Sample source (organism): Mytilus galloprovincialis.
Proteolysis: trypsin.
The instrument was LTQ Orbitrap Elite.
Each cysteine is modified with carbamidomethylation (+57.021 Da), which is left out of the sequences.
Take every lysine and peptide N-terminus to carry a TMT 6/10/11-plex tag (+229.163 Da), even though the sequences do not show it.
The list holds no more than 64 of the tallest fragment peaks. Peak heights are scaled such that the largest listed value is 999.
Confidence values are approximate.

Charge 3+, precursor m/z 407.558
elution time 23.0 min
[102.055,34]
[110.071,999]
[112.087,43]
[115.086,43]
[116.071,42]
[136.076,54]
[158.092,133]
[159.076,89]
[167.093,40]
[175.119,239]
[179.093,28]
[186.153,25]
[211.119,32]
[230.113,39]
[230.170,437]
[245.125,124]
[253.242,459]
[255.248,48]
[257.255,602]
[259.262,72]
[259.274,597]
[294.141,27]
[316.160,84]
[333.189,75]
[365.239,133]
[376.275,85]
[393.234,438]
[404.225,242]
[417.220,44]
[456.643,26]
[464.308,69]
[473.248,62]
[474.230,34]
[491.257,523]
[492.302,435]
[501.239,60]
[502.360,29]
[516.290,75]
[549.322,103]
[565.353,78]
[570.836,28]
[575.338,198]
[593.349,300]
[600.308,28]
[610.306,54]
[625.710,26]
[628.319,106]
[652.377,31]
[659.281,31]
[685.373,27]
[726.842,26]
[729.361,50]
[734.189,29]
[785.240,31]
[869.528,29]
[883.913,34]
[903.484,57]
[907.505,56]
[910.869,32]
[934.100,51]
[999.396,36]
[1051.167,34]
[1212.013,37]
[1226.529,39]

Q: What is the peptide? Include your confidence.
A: YVTHSAASR
Match probability: 99%
Lower-ranked matches: none

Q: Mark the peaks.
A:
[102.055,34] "none"
[110.071,999] "H immonium"
[112.087,43] "R-NH3 immonium"
[115.086,43] "none"
[116.071,42] "none"
[136.076,54] "Y immonium"
[158.092,133] "y1-NH3"
[159.076,89] "int. SA"
[167.093,40] "none"
[175.119,239] "y1"
[179.093,28] "none"
[186.153,25] "none"
[211.119,32] "none"
[230.113,39] "int. SAA"
[230.170,437] "cleaved tag"
[245.125,124] "y2-NH3"
[253.242,459] "none"
[255.248,48] "none"
[257.255,602] "none"
[259.262,72] "none"
[259.274,597] "none"
[294.141,27] "none"
[316.160,84] "y3-NH3"
[333.189,75] "y3"
[365.239,133] "a1"
[376.275,85] "none"
[393.234,438] "b1"
[404.225,242] "y4"
[417.220,44] "none"
[456.643,26] "none"
[464.308,69] "a2"
[473.248,62] "y5-H2O"
[474.230,34] "y5-NH3"
[491.257,523] "y5"
[492.302,435] "b2"
[501.239,60] "none"
[502.360,29] "none"
[516.290,75] "none"
[549.322,103] "none"
[565.353,78] "a3"
[570.836,28] "none"
[575.338,198] "b3-H2O"
[593.349,300] "b3"
[600.308,28] "none"
[610.306,54] "y6-H2O"
[625.710,26] "none"
[628.319,106] "y6"
[652.377,31] "none"
[659.281,31] "none"
[685.373,27] "none"
[726.842,26] "none"
[729.361,50] "y7"
[734.189,29] "none"
[785.240,31] "none"
[869.528,29] "none"
[883.913,34] "none"
[903.484,57] "none"
[907.505,56] "none"
[910.869,32] "none"
[934.100,51] "none"
[999.396,36] "none"
[1051.167,34] "none"
[1212.013,37] "none"
[1226.529,39] "none"

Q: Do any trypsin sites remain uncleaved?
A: No site was missed.

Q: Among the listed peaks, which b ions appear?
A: b1, b2 and b3.